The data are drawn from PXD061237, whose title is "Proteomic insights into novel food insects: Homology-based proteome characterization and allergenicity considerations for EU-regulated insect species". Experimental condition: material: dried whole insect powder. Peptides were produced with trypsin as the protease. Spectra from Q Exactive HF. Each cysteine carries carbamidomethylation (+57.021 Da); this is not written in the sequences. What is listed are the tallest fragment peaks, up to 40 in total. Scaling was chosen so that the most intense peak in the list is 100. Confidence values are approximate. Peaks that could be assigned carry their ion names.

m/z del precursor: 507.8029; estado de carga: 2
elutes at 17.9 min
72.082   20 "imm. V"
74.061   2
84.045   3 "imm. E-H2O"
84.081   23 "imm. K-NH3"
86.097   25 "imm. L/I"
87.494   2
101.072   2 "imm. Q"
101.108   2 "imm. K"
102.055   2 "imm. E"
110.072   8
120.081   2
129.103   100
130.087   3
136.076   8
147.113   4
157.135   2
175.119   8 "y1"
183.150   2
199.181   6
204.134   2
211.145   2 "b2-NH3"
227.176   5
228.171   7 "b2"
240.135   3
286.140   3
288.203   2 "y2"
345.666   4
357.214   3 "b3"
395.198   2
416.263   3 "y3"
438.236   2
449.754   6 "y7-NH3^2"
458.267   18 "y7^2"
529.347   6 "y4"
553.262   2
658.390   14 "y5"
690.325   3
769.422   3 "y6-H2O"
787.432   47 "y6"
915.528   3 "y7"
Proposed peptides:
#1 VKEEIQIR: 0.99
Formula: C44H79N13O14; Calculated mass: 1013.5869 Da; Explained intensity: 55%; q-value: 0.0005